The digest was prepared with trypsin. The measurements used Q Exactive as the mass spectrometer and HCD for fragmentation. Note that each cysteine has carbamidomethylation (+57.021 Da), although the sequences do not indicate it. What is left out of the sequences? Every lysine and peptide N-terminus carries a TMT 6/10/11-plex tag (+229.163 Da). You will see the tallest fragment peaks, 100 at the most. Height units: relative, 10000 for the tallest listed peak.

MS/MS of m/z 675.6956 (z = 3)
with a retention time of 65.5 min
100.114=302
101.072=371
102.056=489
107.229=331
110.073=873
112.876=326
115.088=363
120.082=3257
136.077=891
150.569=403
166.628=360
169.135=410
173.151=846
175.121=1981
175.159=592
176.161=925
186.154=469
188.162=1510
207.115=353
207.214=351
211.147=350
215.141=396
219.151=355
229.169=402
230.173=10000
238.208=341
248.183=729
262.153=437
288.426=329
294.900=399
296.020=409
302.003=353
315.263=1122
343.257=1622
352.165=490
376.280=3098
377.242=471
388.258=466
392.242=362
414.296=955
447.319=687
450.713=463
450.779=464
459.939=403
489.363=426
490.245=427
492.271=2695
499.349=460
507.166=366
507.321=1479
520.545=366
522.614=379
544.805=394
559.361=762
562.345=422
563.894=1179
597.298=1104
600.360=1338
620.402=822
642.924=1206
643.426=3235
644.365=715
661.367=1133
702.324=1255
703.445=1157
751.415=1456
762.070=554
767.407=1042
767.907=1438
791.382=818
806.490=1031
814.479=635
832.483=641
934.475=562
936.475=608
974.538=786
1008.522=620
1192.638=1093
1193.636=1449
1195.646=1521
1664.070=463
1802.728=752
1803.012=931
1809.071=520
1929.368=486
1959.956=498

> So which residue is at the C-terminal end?
The residue is lysine (K).

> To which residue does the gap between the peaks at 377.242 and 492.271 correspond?
Delta = 115.029; match: aspartate (D) (residue mass 115.027).

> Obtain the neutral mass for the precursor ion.
It comes to 2024.065 Da, via (m/z − 1.00728) × 3.

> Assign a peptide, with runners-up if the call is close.
FDPDRFADEPVMK
How sure: very high, 99%

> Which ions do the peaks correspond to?
376.280  y1
507.321  y2
703.445  y4
832.483  y5
661.367  y9 2+
767.407  y11 2+
377.242  b1
492.271  b2
597.298  b8 2+
814.479  y5-H2O
490.245  internal-DRFA
702.324  internal-PDRFAD
102.056  immonium E
120.082  immonium F
230.173  cleaved tag
767.907  y11 2+ 13C

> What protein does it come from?
Cytochrome P450 20A1 (Cyp20a1, Q8BKE6, Mus musculus), residues 384 to 396.

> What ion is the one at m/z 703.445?
Peak m/z 703.445 -> y4: the last 4 residues (PVMK), charge 1+.